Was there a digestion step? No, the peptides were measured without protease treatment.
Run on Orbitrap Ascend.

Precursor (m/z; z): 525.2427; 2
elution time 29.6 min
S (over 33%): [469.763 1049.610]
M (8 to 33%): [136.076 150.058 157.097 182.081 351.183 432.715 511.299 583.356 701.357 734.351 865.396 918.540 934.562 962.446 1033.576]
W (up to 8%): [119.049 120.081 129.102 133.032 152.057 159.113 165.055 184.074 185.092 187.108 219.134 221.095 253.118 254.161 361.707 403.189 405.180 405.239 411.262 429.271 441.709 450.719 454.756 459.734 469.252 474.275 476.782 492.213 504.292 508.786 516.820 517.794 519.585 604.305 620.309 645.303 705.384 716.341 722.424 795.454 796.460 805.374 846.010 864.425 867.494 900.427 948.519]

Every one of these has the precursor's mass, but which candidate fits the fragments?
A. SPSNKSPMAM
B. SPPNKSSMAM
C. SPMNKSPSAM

C
How many b and y ions does each candidate match? 7 for A, 7 for B and 12 for C.

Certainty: confident, 99%
Matched peaks: 150.058 = y(1), 157.097 = a(2), 185.092 = b(2), 221.095 = y(2), 405.180 = y(4), 441.709 = b(9)-H2O++, 450.719 = b(9)++, 492.213 = y(5), 620.309 = y(6), 645.303 = b(6), 716.341 = y(7)-H2O, 734.351 = y(7), 865.396 = y(8), 900.427 = b(9), 962.446 = y(9)